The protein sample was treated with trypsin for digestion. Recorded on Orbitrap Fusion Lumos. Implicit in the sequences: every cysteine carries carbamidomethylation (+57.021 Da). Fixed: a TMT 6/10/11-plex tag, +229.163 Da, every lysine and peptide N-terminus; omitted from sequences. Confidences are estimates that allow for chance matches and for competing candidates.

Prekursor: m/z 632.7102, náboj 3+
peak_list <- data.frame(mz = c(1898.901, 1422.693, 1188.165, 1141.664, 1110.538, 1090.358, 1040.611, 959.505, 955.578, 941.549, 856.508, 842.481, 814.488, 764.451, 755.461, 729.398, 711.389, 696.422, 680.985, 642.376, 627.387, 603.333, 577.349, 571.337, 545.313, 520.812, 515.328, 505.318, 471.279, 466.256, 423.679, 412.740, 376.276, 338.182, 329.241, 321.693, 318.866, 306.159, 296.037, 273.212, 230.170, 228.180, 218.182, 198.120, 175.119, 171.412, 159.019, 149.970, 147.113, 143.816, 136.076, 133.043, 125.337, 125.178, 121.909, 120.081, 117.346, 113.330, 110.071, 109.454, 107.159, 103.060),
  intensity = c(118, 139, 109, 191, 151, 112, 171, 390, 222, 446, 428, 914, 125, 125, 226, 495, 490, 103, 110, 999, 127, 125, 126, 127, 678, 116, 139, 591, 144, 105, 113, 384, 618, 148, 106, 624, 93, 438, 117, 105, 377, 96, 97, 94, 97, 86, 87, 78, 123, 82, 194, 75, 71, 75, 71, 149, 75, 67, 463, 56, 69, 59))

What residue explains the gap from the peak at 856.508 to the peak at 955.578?
The step is 99.070; valine (V) has residue mass 99.068 and matches it.

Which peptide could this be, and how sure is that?
  VTDPSLVVTLHEK (99%)

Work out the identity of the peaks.
110.071 (imm H), 230.170 (whole tag), 321.693 (y3++), 329.241 (b1), 376.276 (y1), 505.318 (y2), 545.313 (b3), 711.389 (b5-H2O), 729.398 (b5), 755.461 (y4), 814.488 (a6), 842.481 (b6), 856.508 (y5), 941.549 (b7), 955.578 (y6), 1040.611 (b8), 1141.664 (b9)

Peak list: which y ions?
y1, y2, y3, y4, y5 and y6.

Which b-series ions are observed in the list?
b1, b3, b5, b6, b7, b8 and b9.

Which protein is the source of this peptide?
Platelet-derived growth factor receptor beta (PDGFRB, A0ABI7YSN9), residues 184 to 196.